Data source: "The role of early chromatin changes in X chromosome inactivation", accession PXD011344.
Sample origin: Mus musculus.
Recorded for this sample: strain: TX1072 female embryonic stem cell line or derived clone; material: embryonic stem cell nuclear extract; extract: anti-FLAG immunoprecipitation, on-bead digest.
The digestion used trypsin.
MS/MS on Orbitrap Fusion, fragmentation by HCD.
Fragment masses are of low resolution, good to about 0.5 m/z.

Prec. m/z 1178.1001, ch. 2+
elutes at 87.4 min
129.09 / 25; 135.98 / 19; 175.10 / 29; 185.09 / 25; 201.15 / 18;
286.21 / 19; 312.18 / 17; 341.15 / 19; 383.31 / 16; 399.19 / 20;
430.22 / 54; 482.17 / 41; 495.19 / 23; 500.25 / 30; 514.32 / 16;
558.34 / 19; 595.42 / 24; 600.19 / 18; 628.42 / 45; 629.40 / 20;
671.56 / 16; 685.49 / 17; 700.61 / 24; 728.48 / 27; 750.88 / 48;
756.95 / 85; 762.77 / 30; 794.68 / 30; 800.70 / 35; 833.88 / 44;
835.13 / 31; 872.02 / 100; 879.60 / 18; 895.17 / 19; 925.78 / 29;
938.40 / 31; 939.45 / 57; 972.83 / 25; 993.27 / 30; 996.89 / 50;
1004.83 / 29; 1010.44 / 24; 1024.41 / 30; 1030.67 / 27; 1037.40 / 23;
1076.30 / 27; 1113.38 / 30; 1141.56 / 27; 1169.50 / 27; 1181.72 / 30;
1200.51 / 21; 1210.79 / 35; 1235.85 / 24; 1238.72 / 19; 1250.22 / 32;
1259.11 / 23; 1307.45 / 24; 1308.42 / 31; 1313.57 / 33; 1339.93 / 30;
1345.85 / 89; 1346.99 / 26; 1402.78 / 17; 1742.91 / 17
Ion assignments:
y1+ 175.10
b3+ 286.21
b4+ 399.19
y4+ 430.22
b5-H2O+ 482.17
b5+ 500.25
y5+ 558.34
b6-H2O+ 595.42
y6+ 671.56
y14++ 794.68
y16++ 872.02
b10+ 1010.44
y10+ 1030.67
y12+ 1345.85
y12+ iso1 1346.99
y13+ 1402.78
y16+ 1742.91
Best hit: AVDLTLPGWGEWGGMNLKPSAR
Probability correct: 99%
Formula: C106H163N29O30S | Backbone bonds with an ion: 12 of 21 | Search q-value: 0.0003 | Protein match: U3 small nucleolar RNA-associated protein 14 homolog A (Utp14a, Q640M1) | Protein's organism: Mus musculus | Measured neutral mass: 2354.186 Da | Stretches of unproven order: A1-D3, P7-G8, E11-W12, G13-N16, P19-A21